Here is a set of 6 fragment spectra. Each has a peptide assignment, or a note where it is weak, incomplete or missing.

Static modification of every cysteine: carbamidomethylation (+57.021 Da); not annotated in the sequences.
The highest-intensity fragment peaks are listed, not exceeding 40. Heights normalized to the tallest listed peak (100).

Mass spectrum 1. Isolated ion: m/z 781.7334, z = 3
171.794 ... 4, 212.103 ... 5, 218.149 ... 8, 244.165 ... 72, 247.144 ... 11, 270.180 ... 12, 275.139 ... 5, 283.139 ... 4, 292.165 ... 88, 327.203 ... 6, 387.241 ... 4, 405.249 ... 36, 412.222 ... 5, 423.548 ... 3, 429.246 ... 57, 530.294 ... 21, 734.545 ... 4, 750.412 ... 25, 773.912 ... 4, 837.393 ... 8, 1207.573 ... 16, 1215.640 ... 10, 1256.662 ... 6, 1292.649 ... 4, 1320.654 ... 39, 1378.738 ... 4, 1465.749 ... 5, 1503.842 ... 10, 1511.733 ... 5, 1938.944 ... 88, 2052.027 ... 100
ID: YKIGSESLSYDSDRLVTPNAK
Confidence: fairly confident
Molecular formula: C102H163N27O36; Error: +1.3 ppm; Intensity explained: 64%; Protein match: DNA topoisomerase (ATP-hydrolyzing) (top6A, A0A060HVM6); Organism: Nitrososphaera viennensis; Neutral mass: 2342.178 Da
Matched peaks: 212.103 int. PN; 218.149 y2; 275.139 b2-NH3; 283.139 int. PNA; 292.165 b2; 387.241 b3-H2O; 405.249 b3; 412.222 y4-NH3; 429.246 y4; 530.294 y5; 1215.640 y11; 1938.944 y18; 2052.027 y19

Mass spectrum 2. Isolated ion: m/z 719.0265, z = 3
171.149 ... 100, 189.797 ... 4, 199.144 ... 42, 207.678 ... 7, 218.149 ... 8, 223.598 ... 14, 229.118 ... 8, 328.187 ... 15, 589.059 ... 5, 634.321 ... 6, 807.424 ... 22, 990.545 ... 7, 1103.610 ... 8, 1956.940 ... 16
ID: VVEMDIDSYLEKVGDMLAK
Confidence: fairly confident
Molecular formula: C94H155N21O32S2; Error: -0.5 ppm; Intensity explained: 80%; Protein match: Uncharacterized protein (NVIE_001400, A0A060HFE9); Organism: Nitrososphaera viennensis; Neutral mass: 2154.058 Da
Matched peaks: 171.149 a2; 199.144 b2; 218.149 y2; 229.118 int. VE; 328.187 b3; 634.321 y6; 990.545 y9; 1103.610 y10; 1956.940 y17

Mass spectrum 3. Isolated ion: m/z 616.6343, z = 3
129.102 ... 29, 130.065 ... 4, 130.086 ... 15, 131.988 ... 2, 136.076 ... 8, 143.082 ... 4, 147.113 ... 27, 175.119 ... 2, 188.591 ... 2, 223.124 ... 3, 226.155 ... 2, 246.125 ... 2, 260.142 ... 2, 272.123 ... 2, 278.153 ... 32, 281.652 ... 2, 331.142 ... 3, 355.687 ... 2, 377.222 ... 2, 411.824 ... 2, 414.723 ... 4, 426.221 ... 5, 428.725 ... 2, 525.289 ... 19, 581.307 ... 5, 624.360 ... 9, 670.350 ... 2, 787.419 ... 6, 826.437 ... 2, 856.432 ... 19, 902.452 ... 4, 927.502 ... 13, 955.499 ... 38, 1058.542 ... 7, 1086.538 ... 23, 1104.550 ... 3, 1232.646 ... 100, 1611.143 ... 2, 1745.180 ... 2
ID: MDKCLGLGADYVVNHR
Confidence: fairly confident
Molecular formula: C78H126N24O24S2; Error: -0.4 ppm; Intensity explained: 13%; Protein match: Putative NAD-dependent alcohol dehydrogenase (adh4, A0A060HUC6); Organism: Nitrososphaera viennensis; Neutral mass: 1846.881 Da
Matched peaks: 136.076 immonium Y; 175.119 y1; 426.221 y3; 525.289 y4; 624.360 y5; 787.419 y6; 902.452 y7

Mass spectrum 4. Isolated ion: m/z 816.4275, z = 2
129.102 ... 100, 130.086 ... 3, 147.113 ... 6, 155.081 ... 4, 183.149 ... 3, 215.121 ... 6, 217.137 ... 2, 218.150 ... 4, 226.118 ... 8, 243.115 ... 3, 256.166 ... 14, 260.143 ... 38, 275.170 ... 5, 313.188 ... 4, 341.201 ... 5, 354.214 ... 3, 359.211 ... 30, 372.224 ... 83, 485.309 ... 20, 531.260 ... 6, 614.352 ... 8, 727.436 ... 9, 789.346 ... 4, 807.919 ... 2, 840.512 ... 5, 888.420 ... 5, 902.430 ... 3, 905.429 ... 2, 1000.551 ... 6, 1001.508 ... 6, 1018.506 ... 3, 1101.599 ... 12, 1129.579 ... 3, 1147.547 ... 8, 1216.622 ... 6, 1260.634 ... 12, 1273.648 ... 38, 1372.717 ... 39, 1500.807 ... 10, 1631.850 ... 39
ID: MKVGDTCLLELPGAK
Confidence: confident
Molecular formula: C70H122N18O22S2; Error: -1.1 ppm; Intensity explained: 91%; Protein match: Small ribosomal subunit protein eS4 (rps4e, A0A060HNA0); Organism: Nitrososphaera viennensis; Neutral mass: 1630.840 Da
Matched peaks: 129.102 y1-H2O; 130.086 y1-NH3; 147.113 y1; 155.081 int. PG; 218.150 y2; 226.118 int. PGA; 243.115 b2-NH3; 260.143 b2; 275.170 y3; 341.201 b3-H2O; 354.214 y4-H2O; 359.211 b3; 372.224 y4; 485.309 y5; 531.260 b5; 614.352 y6; 727.436 y7; 807.919 parent-NH3 2+; 840.512 y8; 905.429 b8; 1000.551 y9; 1018.506 b9; 1101.599 y10; 1147.547 b10; 1216.622 y11; 1260.634 b11; 1273.648 y12; 1372.717 y13; 1500.807 y14; 1631.850 parent

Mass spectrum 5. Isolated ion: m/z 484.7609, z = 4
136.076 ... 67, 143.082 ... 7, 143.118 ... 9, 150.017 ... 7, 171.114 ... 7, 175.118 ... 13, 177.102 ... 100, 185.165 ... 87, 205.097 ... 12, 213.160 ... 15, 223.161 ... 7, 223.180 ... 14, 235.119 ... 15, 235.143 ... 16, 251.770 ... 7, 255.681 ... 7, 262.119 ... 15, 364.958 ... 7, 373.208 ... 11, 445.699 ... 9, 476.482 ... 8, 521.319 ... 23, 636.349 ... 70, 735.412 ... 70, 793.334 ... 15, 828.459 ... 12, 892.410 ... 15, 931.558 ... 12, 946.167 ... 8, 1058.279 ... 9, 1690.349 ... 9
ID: IVAAQPHGCAPVVDAFKR
Confidence: fairly confident
Molecular formula: C86H138N26O23S; Error: -0.2 ppm; Intensity explained: 46%; Protein match: Threonine synthase (thrC2, A0A060HT42); Organism: Nitrososphaera viennensis; Neutral mass: 1935.014 Da
Matched peaks: 143.082 int. AA; 143.118 int. VA-CO; 171.114 int. VA; 175.118 y1; 185.165 a2; 213.160 b2; 235.119 int. PH; 521.319 y4; 636.349 y5; 735.412 y6

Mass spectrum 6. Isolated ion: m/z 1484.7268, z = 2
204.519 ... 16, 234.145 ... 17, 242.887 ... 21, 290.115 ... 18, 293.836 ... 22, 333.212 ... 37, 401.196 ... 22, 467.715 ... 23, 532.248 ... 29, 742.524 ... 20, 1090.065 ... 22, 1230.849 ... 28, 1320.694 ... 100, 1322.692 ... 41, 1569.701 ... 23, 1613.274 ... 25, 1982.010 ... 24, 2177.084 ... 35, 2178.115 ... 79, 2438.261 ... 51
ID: MASLEPYPVSTNQTEPEDYVATLVVSK
Confidence: tentative
Neutral mass: 2967.439 Da
Matched peaks: 234.145 y2; 290.115 b3; 333.212 y3; 532.248 b5; 1320.694 y12; 2177.084 y20

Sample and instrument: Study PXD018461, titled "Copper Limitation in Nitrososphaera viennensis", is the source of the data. Species sampled: Nitrososphaera viennensis EN76. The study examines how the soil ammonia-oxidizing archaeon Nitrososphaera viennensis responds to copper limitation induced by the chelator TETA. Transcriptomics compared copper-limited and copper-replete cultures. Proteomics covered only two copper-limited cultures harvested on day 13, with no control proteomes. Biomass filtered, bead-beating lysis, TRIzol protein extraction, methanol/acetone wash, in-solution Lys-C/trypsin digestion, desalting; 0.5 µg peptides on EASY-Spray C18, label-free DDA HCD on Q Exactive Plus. The digestion used trypsin. Spectrometer: Q Exactive Plus. Charge deconvolution was applied to those fragments whose charge was readable.